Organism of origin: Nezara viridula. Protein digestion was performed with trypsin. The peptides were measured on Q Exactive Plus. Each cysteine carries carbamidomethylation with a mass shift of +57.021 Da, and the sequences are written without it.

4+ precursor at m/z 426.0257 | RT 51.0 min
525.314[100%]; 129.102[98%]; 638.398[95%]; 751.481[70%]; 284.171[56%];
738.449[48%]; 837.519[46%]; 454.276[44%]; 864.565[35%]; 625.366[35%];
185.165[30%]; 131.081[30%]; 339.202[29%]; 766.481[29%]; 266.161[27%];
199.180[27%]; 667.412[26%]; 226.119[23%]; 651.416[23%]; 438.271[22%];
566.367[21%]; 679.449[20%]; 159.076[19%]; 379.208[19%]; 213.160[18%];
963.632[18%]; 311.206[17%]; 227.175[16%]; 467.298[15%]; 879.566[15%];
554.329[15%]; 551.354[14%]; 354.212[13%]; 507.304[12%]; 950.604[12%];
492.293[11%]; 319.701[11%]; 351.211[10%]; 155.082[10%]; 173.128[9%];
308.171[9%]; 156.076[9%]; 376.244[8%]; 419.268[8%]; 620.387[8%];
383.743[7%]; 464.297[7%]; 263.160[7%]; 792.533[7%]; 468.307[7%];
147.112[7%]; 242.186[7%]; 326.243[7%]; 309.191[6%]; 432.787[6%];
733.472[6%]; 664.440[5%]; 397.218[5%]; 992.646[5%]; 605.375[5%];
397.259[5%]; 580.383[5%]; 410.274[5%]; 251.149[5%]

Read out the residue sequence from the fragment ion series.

Precursor at m/z 426.0257 and 4+, hence neutral mass 1700.074 Da.

y ions read from the C-terminal end; the starting point is water plus a proton (19.018):
y1 147.112: +128.094 = K
y2 284.171: +137.059 = H
y3 397.259: +113.088 = L/I
y4 454.276: +57.017 = G
y5 525.314: +71.038 = A
y6 638.398: +113.084 = L/I
y7 751.481: +113.083 = L/I
y8 864.565: +113.084 = L/I
y9 963.632: +99.067 = V
Going from the last y ion to the whole peptide (MH+): 737.45 = a gap (residues unknown)

b series (read from the N-terminus; start 1.007, a proton):
b2 159.076: +158.069 = maybe A + S, or G + T; order not shown
b? 554.329: +395.253 = a gap (residues unknown)
b? 625.366: +71.037 = A
b? 738.449: +113.083 = L/I
b? 837.519: +99.070 = V
b? 950.604: +113.085 = L/I

Combined: (158.069 Da)(395.253 Da)ALVLLLAGLHK. These steps give only the mass of each gap. L stands for leucine or isoleucine, which have the same mass.

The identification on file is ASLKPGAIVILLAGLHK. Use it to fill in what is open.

AS weighs 158.069, for the gap of 158.069.
LKPG weighs 395.253, for the gap of 395.253.
Whole peptide: calculated 1700.071 Da, measured 1700.074.

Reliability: very strong
Fragment assignments: 147.112 y_1; 284.171 y_2; 397.259 y_3; 454.276 y_4; 525.314 y_5; 263.160 y_5^2; 638.398 y_6; 319.701 y_6^2; 751.481 y_7; 376.244 y_7^2; 864.565 y_8; 432.787 y_8^2; 963.632 y_9; 651.416 y_13^2; 159.076 b_2; 554.329 b_6; 625.366 b_7; 738.449 b_8; 837.519 b_9; 950.604 b_10; 129.102 y_1-18; 266.161 y_2-18; 131.081 a_2; 155.082 int(PG); 185.165 int(IV-28); 199.180 int(IL-28); 213.160 int(IV); 226.119 int(PGA); 227.175 int(IL); 242.186 int(LK); 251.149 int(LH); 308.171 int(GLH); 326.243 int(IVI); 339.202 int(PGAI); 354.212 int(KPGA); 379.208 int(AGLH); 438.271 int(PGAIV); 551.354 int(PGAIVI)